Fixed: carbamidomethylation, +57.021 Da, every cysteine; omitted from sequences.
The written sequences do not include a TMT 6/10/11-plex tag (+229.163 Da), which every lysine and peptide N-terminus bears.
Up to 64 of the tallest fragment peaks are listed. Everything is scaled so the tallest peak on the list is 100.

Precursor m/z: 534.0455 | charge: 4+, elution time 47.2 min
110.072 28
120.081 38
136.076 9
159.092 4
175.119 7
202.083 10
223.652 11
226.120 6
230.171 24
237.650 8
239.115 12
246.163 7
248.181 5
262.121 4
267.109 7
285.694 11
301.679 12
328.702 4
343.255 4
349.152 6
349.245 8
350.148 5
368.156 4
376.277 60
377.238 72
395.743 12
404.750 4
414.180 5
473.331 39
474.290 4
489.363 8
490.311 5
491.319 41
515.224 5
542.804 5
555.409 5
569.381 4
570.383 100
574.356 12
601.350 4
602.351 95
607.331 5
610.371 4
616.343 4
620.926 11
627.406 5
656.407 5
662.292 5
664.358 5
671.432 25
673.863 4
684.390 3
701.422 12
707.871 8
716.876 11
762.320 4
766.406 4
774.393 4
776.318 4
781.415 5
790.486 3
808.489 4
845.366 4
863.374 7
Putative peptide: FPQVSNFFEHTPPK - 99%
PTMs: only the fixed ones
Formula: C96[13C]8H151N21[15N]2O25
Monoisotopic mass: 2132.1461 Da
Explained intensity: 77%
Backbone bonds with an ion: 11 of 13
Order taken from the database: S5-N6, F8-E9
Explained peaks:
ion	m/z
y1 +K	376.277
y2 +P	473.331
y3 +P	570.383
y3^2+	285.694
y4 +T	671.432
y5 +H	808.489
y5^2+	404.750
y7^2+ +FE	542.804
y8^2+ +F	616.343
y10^2+ +SN	716.876
y11^2+ +V	766.406
b1 +F	377.238
b2 +P	474.290
b3 +Q	602.351
b4 +V	701.422
y5-H2O	790.486
y5-H2O^2+	395.743
y8-H2O^2+	607.331
y9-H2O^2+	664.358
y10-H2O^2+	707.871
b4-NH3	684.390
a1	349.245
a3	574.356
internal SN	202.083
internal PQ	226.120
internal HT	239.115
internal NF	262.121
internal EH	267.109
internal SNF	349.152
internal EHT-H2O	350.148
internal EHT	368.156
internal FEH	414.180
internal FEHT	515.224
Imm-H	110.072
Imm-F	120.081
tag ion	230.171

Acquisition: Organism of origin: Rattus norvegicus. Experimental condition: material: adenohypophysis; multiplexed conditions: negative control and GnRH (gonadorelin) treated. The proteins had been digested by trypsin. Acquisition: HCD on Q Exactive HF.